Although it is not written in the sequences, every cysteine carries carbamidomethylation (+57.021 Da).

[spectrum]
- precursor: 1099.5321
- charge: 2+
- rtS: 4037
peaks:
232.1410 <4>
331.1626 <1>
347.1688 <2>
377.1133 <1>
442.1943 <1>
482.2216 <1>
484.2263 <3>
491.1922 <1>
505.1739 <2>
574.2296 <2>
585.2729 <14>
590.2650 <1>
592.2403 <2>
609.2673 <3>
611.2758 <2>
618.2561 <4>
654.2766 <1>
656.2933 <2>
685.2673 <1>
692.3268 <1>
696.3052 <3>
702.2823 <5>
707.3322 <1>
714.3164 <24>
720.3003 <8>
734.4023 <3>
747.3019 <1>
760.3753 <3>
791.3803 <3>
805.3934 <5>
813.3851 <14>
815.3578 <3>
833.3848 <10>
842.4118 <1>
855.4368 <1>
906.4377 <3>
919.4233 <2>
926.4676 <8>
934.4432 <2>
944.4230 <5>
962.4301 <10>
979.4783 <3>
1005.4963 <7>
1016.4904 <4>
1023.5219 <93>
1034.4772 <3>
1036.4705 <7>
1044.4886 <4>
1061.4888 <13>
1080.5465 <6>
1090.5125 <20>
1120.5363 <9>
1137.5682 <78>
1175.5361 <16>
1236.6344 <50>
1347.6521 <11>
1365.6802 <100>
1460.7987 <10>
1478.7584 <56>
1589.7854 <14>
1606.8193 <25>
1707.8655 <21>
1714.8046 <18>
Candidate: SKDCTQIEVNPLVETHDGR, probability 99%
PTMs: only the fixed ones
Elemental formula: C90H148N28O34S
Cleavages seen: 15 of 18
Organism: Toxoplasma gondii
Observed mass: 2197.050 Da
Order not shown by the fragments: S1-D3, G18-R19
Labelled peaks: 232.1410 y2; 331.1626 b3; 347.1688 y3; 377.1133 DCT internal; 484.2263 y4; 491.1922 b4; 505.1739 DCTQ internal; 574.2296 b5-H2O; 585.2729 y5; 592.2403 b5; 696.3052 y6-H2O; 702.2823 b6-H2O; 714.3164 y6; 720.3003 b6; 805.3934 a7; 813.3851 y7; 833.3848 b7; 926.4676 y8; 934.4432 y16++; 944.4230 b8-H2O; 962.4301 b8; 1023.5219 y9; 1061.4888 b9; 1090.5125 prec-H2O++; 1120.5363 y10-NH3; 1137.5682 y10; 1175.5361 b10; 1236.6344 y11; 1347.6521 y12-H2O; 1365.6802 y12; 1478.7584 y13; 1589.7854 y14-NH3; 1606.8193 y14; 1707.8655 y15

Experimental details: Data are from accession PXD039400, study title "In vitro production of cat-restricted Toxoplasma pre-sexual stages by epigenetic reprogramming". Species listed for the study: Homo sapiens and Toxoplasma gondii RH. Sample conditions: strain: RH AP2XII-1 mAID / AP2XI-2 mAID; material: infected human foreskin fibroblast cells; genotype: AP2XII-1 and AP2XI-2 conditional double knockdown (auxin-inducible degron); treatment: indole-3-acetic acid (AP2 depletion); time: 48 h; medium: DMEM with 10% fetal bovine serum. Protein digestion was performed with trypsin. The instrument was Q Exactive HF.